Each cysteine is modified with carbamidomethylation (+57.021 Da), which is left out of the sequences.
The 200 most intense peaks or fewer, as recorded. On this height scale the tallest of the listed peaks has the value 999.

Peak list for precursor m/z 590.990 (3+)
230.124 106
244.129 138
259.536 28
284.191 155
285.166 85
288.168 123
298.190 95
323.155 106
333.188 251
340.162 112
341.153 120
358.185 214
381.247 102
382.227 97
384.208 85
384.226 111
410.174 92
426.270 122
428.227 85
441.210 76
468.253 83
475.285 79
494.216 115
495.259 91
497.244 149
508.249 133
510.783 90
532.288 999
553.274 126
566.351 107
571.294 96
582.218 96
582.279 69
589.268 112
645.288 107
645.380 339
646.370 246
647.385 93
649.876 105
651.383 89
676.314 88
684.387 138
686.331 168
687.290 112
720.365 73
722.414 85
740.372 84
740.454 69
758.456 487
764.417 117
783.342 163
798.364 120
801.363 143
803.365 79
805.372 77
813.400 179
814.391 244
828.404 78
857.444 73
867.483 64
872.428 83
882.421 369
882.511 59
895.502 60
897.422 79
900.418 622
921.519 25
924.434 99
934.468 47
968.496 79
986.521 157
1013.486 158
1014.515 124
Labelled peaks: 333.188 (y2), 340.162 (internal-PAGN), 532.288 (y5), 553.274 (b5-H2O), 571.294 (b5), 645.380 (y6), 758.456 (y7), 813.400 (b8), 872.428 (a9), 882.421 (b9-H2O), 900.418 (b9)
Peptide candidates:
1. VDMKPAGNSLLLGAAWK 90%
Modified residues: none
Chemical formula: C80H131N21O22S
Calculated monoisotopic mass: 1769.9498 Da
Share of listed intensity explained: 36%
Neutral mass: 1769.948 Da

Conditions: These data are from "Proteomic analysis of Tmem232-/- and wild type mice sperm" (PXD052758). The sample material stems from Mus musculus. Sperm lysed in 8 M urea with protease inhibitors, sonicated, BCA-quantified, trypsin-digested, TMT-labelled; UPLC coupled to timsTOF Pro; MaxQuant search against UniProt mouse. Experimental condition: material: sperm from caudal epididymis; time: 8 weeks old; multiplexed genotypes: Tmem232 knockout and wild type. Cleaved with trypsin. Recorded on timsTOF Pro. Where isotope peaks gave a fragment's charge, it was converted to its singly charged m/z.